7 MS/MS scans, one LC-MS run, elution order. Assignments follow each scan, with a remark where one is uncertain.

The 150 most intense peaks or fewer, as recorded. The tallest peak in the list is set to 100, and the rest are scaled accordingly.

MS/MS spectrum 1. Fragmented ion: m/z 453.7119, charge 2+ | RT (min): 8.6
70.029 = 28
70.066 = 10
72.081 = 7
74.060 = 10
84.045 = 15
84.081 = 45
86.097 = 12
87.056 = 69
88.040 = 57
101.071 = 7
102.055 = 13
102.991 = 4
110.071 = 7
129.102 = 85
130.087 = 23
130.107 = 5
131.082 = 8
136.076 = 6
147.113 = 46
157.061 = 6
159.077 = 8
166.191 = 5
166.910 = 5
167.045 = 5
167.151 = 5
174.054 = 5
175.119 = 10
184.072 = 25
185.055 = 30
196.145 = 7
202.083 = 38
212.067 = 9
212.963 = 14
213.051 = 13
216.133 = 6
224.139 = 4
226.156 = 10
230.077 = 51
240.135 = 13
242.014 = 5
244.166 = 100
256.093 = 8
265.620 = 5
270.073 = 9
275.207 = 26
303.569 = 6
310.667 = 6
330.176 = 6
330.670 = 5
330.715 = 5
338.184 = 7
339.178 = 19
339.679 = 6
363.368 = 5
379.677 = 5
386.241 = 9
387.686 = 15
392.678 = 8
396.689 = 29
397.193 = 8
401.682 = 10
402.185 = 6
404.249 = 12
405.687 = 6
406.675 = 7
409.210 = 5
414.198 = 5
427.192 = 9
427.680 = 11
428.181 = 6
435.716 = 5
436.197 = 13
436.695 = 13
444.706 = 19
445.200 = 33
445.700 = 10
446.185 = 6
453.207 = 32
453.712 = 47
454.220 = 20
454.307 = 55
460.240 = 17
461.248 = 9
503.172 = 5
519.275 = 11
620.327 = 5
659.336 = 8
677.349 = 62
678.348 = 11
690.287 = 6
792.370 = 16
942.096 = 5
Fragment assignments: 147.113 y1 +K | 275.207 y2 +K | 404.249 y3 +E | 519.275 y4 +D | 620.327 y5 +T | 310.667 y5++ | 677.349 y6 +G | 339.178 y6++ | 792.370 y7 +D | 396.689 y7++ | 230.077 b2 +ND | 503.172 b5 +GTD | 129.102 y1-H2O | 130.087 y1-NH3 | 386.241 y3-H2O | 659.336 y6-H2O | 330.176 y6-H2O++ | 330.670 y6-NH3++ | 387.686 y7-H2O++ | 212.067 b2-H2O | 213.051 b2-NH3 | 270.073 b3-NH3 | 87.056 a1 | 202.083 a2 | 444.706 precursor-H2O++ | 445.200 precursor-NH3++ | 453.712 precursor++ | 131.082 GT-CO internal | 159.077 GT internal | 74.060 imm. T | 84.045 imm. E-H2O | 84.081 imm. K-NH3 | 88.040 imm. D | 102.055 imm. E | 130.107 y1-H2O M+1 | 339.679 y6++ M+1 | 397.193 y7++ M+1 | 445.700 precursor-NH3++ M+1 | 678.348 y6 M+1
Best match: NDGTDEKK [very strong, 99%]
Formula: C35H59N11O17
Species: Bos taurus
Measured neutral mass: 905.409 Da
Specificity: one end was not made by the enzyme

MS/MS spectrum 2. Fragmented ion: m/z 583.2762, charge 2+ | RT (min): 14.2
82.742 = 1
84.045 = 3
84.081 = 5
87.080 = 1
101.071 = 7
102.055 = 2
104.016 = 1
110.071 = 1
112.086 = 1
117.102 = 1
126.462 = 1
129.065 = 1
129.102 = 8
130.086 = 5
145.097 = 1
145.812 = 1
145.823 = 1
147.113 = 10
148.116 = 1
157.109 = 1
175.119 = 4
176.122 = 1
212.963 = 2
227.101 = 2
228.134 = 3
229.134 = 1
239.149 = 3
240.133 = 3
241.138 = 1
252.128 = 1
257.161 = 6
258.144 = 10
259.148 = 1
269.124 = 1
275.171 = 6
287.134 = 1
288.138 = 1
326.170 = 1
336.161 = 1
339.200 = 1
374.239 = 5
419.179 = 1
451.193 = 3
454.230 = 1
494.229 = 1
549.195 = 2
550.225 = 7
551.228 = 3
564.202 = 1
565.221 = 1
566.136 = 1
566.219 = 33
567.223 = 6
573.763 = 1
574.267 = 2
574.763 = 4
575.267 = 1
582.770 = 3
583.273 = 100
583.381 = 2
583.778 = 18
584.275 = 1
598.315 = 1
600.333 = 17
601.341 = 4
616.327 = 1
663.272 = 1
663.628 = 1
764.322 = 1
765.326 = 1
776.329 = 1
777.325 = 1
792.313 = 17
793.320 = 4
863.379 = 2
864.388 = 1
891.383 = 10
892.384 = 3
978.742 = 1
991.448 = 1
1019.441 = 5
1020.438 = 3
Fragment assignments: nothing assigned
Best match: unassigned
Measured neutral mass: 1164.538 Da

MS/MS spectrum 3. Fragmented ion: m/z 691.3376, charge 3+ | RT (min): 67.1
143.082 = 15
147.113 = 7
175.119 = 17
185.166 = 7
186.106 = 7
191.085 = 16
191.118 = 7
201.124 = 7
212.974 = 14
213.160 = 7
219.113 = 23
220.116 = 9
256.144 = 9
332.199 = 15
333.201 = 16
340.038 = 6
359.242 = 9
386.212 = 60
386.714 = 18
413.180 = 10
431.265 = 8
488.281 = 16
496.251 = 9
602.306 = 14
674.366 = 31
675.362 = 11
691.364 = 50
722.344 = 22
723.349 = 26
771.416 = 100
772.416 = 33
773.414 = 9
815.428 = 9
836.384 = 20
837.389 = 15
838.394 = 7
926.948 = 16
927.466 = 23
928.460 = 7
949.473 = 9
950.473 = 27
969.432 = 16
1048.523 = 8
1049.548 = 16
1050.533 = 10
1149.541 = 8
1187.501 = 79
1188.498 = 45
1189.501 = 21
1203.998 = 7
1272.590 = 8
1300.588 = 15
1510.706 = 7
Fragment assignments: 175.119 y1 +R | 359.242 y3 +AL | 488.281 y4 +E | 674.366 y5 +W | 771.416 y6 +P | 386.212 y6++ | 926.948 y15++ | 602.306 b5 | 1187.501 b10 | 1300.588 b11 +I | 191.085 a2 | 1272.590 a11 | 413.180 PWE internal | 386.714 y6++ M+1 | 772.416 y6 M+1 | 773.414 y6 M+2 | 1188.498 b10 M+1 | 1189.501 b10 M+2
Best match: SMNLRPEEDDIPWEALR picked at isotope +1 [very strong, 99%]
Formula: C89H139N25O30S
Species: Bos taurus
Measured neutral mass: 2070.991 Da (M+1 peak)

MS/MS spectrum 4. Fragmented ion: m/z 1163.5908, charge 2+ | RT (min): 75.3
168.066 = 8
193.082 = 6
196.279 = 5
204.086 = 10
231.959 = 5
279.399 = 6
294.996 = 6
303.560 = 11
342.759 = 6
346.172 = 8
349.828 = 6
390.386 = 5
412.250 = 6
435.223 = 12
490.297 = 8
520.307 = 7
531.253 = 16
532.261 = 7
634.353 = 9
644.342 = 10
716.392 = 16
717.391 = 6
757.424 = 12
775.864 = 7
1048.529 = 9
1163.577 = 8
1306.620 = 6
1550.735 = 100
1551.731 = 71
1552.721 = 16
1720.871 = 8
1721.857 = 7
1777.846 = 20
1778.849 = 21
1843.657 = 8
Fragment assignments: 490.297 y4 | 716.392 y6 +PE | 1048.529 y10 | 1306.620 y12 +EE | 1550.735 y14 +PF | 775.864 y14++ | 1777.846 y17 +GGL | 435.223 b4 | 346.172 b3-H2O | 644.342 b7-H2O | 757.424 b8-H2O | 717.391 y6 M+1 | 1551.731 y14 M+1 | 1552.721 y14 M+2 | 1778.849 y17 M+1
Best match: LSYALGGLPFEEGSSTPETLTR picked at isotope +1 [strong, 90%]
Formula: C103H161N25O36
Species: Bos taurus
Measured neutral mass: 2325.167 Da (M+1 peak)

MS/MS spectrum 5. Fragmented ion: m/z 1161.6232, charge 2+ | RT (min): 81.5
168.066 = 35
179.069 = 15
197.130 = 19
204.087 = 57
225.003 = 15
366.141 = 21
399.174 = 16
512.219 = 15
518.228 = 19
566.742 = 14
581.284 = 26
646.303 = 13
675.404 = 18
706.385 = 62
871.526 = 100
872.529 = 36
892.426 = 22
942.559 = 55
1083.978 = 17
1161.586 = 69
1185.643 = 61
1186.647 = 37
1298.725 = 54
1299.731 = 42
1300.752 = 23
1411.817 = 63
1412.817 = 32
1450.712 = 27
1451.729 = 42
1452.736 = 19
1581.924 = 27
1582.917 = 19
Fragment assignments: 675.404 y6 | 871.526 y8 +PV | 942.559 y9 +A | 1185.643 y11 +NE | 1298.725 y12 +L | 1411.817 y13 +L | 1581.924 y15 +GL | 1450.712 b14 | 518.228 b5-H2O | 892.426 b9-H2O | 197.130 PV internal | 872.529 y8 M+1 | 1186.647 y11 M+1 | 1299.731 y12 M+1 | 1412.817 y13 M+1 | 1582.917 y15 M+1
Best match: EVGYSGFGLLLNEAPVNTSLIK picked at isotope +1 [strong, 90%]
Formula: C106H169N25O33
Species: Bos taurus
Measured neutral mass: 2321.232 Da (M+1 peak)

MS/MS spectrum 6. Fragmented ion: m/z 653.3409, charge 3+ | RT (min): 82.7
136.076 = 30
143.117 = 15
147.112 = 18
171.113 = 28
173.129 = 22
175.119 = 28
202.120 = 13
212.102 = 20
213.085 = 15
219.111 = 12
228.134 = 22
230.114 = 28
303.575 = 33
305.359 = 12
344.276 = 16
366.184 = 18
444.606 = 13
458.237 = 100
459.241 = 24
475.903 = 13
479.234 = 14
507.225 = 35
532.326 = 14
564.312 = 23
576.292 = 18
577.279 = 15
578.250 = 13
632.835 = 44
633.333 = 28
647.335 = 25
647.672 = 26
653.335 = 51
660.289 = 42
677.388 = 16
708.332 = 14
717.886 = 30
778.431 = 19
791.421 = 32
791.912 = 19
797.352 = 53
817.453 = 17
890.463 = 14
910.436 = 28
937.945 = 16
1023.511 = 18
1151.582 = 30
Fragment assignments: 175.119 y1 +R | 458.237 y4 +GPE | 660.289 y6 +S[Formyl]S | 797.352 y7 +H | 910.436 y8 +L | 1023.511 y9 +L | 1151.582 y11 +GA | 576.292 y11++ | 632.835 y12++ +I | 717.886 y14++ +AV | 791.421 y15++ +F | 230.114 b2 +QT | 212.102 b2-H2O | 213.085 b2-NH3 | 507.225 b4-NH3 | 577.279 b5-H2O | 578.250 b5-NH3 | 202.120 a2 | 647.335 precursor-H2O+++ | 143.117 AV-CO internal | 171.113 AV internal | 219.111 FA internal | 459.241 y4 M+1 | 633.333 y12++ M+1 | 647.672 precursor-H2O+++ M+1
Best match: QTFFAVIGALLHS[Formyl]SGPER [weak, 45%]; or QTFFAVIGALLHSS[Formyl]GPER [weak, 45%]
Species: Bos taurus
Measured neutral mass: 1957.001 Da

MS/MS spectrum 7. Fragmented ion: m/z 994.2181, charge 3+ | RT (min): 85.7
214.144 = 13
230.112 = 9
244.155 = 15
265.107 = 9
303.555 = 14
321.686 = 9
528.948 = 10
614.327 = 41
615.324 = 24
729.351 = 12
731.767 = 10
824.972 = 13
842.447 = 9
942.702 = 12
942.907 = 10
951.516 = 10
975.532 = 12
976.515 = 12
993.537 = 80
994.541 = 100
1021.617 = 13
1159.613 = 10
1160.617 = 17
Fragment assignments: 614.327 y5 | 729.351 y6 +D | 842.447 y7 +I | 1159.613 y10 +GFL | 1021.617 b10 | 230.112 GTA internal | 1160.617 y10 M+1
Best match: NVLRPGTALVLLEAQAATGFLIDPVENR picked at isotope +3 [very weak, 30%]; or NVLRPGTALVLLEAQ[Deamidated]AATGFLIDPVENR picked at isotope +2 [very weak, 25%]; or something else [weak, 45%]
Measured neutral mass: 2979.632 Da (M+3 peak)

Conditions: Derived from Bos taurus. Recorded for this sample: strain: German Holstein; material: kidney cortex and medulla; medium: total mixed ration, 15% crude protein. enzyme=trypsin. The experiment used Q Exactive HF as its mass spectrometer.